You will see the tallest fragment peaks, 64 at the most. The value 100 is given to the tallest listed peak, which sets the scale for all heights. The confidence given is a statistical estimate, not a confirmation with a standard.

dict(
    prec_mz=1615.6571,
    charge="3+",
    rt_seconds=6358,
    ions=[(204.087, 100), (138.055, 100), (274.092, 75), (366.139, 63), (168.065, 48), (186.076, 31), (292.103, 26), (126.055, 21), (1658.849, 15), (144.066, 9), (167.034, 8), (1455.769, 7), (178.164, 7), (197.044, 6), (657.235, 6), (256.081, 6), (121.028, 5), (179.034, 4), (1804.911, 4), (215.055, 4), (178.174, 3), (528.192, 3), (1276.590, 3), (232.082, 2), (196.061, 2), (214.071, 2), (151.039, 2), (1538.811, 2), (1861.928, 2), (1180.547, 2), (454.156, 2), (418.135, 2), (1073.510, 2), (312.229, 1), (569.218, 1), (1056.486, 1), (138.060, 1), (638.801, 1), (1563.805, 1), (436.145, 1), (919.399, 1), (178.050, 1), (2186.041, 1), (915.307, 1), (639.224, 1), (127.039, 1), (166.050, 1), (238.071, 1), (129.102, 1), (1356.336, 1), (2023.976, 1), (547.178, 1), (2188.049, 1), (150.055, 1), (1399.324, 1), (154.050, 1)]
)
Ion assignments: nothing assigned
Best match: unassigned
Measured neutral mass: 4843.949 Da

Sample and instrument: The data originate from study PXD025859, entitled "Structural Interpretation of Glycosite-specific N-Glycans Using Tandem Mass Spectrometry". Conditions of this sample: organism: Mus musculus; material: brain; treatment: untreated; extract: C18 desalting, MAX then HILIC glycopeptide enrichment. Peptides were produced with trypsin as the protease. Recorded with HCD fragmentation (instrument: Orbitrap Fusion Lumos).